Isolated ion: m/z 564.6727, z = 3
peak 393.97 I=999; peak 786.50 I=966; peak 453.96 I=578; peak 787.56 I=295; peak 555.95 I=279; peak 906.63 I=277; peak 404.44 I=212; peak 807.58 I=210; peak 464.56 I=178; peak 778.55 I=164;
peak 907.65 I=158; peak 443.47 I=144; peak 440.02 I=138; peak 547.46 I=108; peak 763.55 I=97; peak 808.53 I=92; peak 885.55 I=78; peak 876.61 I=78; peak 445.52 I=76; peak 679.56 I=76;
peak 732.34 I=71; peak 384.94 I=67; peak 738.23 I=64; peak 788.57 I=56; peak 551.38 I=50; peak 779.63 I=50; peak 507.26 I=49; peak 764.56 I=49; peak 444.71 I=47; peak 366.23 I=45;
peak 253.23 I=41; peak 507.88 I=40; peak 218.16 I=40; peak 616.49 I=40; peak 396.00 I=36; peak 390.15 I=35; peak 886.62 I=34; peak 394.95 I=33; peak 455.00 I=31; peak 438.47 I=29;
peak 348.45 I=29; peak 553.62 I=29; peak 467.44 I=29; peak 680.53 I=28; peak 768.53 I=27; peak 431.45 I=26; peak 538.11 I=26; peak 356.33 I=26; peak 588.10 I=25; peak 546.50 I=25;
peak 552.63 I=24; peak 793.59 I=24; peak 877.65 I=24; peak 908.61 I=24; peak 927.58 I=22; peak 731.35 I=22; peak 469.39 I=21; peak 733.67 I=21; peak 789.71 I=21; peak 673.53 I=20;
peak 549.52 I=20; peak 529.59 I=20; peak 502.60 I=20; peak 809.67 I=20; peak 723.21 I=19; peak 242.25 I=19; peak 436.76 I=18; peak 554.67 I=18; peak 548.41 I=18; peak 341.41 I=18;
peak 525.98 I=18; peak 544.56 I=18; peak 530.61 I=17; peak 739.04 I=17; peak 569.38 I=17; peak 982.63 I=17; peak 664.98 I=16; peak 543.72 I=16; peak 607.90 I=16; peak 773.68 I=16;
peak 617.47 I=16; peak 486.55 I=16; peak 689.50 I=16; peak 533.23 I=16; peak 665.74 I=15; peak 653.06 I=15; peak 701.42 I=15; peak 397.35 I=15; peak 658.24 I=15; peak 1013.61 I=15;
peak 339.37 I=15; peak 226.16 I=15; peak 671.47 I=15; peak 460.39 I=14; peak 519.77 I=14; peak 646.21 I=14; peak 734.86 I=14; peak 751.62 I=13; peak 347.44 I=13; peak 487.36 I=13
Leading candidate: KPQLVIQVPQTIEAK
Probability: 0.99
Mods: none | Molecular formula: C77H134N20O22 | Calculated monoisotopic mass: 1690.9982 Da | Precursor mass error: -1.1 ppm | Explained intensity: 58% | Bonds covered: 6 of 14 | Neutral mass: 1690.996 Da | Order taken from the database: K1-L4, V5-I6, P9-I12, A14-K15
Assigned peaks: 393.97 y7²⁺; 786.50 y7; 453.96 b8²⁺; 787.56 y7 isotope; 906.63 b8; 404.44 b7²⁺; 807.58 b7; 907.65 b8 isotope; 443.47 y8²⁺; 808.53 b7 isotope; 885.55 y8; 679.56 b6; 218.16 y2; 886.62 y8 isotope; 467.44 b4; 680.53 b6 isotope; 673.53 b12²⁺

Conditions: Organism(s): Magallana gigas. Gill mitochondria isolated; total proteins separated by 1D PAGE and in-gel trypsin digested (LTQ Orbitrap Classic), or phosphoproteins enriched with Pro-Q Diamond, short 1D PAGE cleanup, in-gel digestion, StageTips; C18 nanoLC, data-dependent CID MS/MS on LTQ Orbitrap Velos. Sample details: material: gill mitochondria; extract: phosphoprotein-enriched mitochondrial proteins. The sample was digested using trypsin. Fragment m/z values are accurate only to about 0.5.